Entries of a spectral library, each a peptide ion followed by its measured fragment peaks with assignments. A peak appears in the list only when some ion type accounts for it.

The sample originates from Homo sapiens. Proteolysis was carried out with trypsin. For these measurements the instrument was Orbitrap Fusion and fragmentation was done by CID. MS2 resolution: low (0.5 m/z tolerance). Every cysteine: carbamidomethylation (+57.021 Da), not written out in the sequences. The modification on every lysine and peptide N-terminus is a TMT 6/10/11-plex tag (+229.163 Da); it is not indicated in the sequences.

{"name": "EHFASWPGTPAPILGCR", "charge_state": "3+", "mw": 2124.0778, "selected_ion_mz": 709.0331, "ms2": [[358.01, 13, "y6(2+) or b4(2+)"], [442.48, 12, "y8(2+)"], [569.97, 65, "y11(2+)"], [571.46, 10, "b8(2+)"], [622.29, 100, "b9(2+)"], [643.24, 21, "b3"], [715.25, 16, "y6"], [801.36, 10, "b5"], [883.21, 57, "y8"], [884.35, 69, "y16(2+)"], [895.79, 16, "b15(2+)"], [969.28, 14, "b6-H2O"], [987.24, 49, "b6"], [988.38, 12, "b6 13C"]]}
Estimated confidence: almost certain, 99%

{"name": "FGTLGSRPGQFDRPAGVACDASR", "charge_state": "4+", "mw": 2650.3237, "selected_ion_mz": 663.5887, "ms2": [[333.64, 31, "y3"], [608.37, 6, "y5"], [637.63, 100, "y12(2+)"], [689.83, 5, "b11(2+)"], [705.50, 10, "b5"], [711.68, 10, "y13(2+)"], [747.35, 68, "b12(2+)"], [804.20, 17, "y15(2+)"], [835.50, 12, "y8"], [852.78, 61, "y16(2+)"]]}
Estimated confidence: almost certain, 99%

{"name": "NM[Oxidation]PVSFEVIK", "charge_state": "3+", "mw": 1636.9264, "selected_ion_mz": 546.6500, "ms2": [[344.28, 9, "b1"], [376.29, 58, "y1"], [377.18, 8, "y1 13C"], [452.34, 15, "b6-H2O(2+)"], [463.33, 3, "a2"], [476.39, 3, "y6(2+)"], [489.37, 60, "y2"], [490.31, 12, "y2 13C"], [525.95, 55, "y7(2+) or b7(2+)"], [560.34, 3, "a3"], [575.63, 100, "b8(2+)"], [588.42, 14, "y3 or b3"], [632.07, 74, "b9(2+)"], [687.28, 13, "b4"], [688.36, 3, "b4 13C"], [717.48, 4, "y4"]]}
Estimated confidence: almost certain, 99%

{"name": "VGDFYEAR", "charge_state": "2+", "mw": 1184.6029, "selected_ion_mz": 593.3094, "ms2": [[246.20, 47, "y2"], [301.27, 14, "a1"], [329.33, 11, "b1"], [473.46, 9, "a3"], [501.32, 81, "b3"], [502.33, 10, "b3 13C"], [584.46, 43, "precursor-H2O(2+)"], [648.31, 17, "b4"], [685.24, 76, "y5"], [686.33, 14, "y5 13C"], [857.53, 24, "y7"], [940.56, 100, "b6"]]}
Estimated confidence: highly likely, 95%